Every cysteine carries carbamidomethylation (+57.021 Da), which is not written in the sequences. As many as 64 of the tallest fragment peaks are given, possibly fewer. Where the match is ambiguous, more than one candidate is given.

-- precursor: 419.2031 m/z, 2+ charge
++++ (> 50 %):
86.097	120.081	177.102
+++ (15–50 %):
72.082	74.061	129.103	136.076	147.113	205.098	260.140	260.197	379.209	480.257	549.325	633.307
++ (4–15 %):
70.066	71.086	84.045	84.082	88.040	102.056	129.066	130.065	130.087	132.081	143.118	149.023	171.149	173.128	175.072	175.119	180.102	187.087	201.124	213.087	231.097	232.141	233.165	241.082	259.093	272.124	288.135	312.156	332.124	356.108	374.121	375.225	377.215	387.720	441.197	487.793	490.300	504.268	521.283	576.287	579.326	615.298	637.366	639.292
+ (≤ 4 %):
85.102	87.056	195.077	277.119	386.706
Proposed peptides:
* GFEEDIK 98%
Modified residues: none | Elemental formula: C37H56N8O14 | Monoisotopic mass: 836.3916 Da | Matched intensity: 54% | Bond coverage: 5 of 6 | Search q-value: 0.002 | Organism: Saccharomyces cerevisiae | Residues the ladder does not order: G1-F2
Fragment ions: 177.102 a2+, 120.081 immonium F, 86.097 immonium L/I, 633.307 y5+, 260.197 y2+, 147.113 y1+, 129.103 y1-H2O+, 205.098 b2+, 84.082 immonium K-NH3, 84.045 immonium E-H2O, 102.056 immonium E, 130.087 y1-NH3+, 374.121 int EED, 615.298 y5-H2O+, 241.082 int EE-H2O, 356.108 int EED-H2O, 504.268 y4+, 231.097 int EE-CO, 259.093 int EE, 375.225 y3+, 88.040 immonium D, 187.087 b2-H2O+, 277.119 int FE

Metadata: Source organism: Saccharomyces cerevisiae. The study asks how nucleocytoplasmic shuttling of the yeast mRNA decay factor Xrn1, imported by the karyopherin Kap120 through two nuclear localization sequences, controls mRNA synthesis and decay. Proteomics runs profile the interactome of FLAG-tagged Xrn1 purified from yeast. Sample details: treatment: anti-FLAG pull-down (bait Xrn1-FLAG); extract: SDS-PAGE in-gel tryptic digest. The protein sample was treated with trypsin for digestion. Mass spectrometer: Q Exactive. Fragmentation method: HCD.